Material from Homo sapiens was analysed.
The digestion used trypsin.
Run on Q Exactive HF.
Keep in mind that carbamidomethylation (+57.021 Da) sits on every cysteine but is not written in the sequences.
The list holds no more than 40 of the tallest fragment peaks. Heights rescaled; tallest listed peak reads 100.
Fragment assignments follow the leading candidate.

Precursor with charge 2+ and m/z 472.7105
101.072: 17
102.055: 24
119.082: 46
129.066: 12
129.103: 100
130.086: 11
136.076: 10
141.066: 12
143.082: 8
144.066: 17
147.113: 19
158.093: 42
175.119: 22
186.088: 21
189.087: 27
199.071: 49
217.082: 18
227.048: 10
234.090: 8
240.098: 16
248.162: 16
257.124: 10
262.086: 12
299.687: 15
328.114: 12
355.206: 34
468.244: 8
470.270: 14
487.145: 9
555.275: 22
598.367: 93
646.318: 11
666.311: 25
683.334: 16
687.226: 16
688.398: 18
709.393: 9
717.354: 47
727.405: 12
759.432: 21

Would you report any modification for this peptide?
No, nothing to report.

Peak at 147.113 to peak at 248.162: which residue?
The difference is 101.049, which corresponds to threonine (T), residue mass 101.048.

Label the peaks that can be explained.
101.072 immonium Q, 129.103 y1-H2O, 130.086 y1-NH3, 136.076 immonium Y, 147.113 y1, 234.090 a2, 248.162 y2, 262.086 b2, 468.244 y4, 555.275 y5, 666.311 y6-NH3, 683.334 y6

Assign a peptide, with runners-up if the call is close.
TCQSGYTK
Confidence in the match: 99%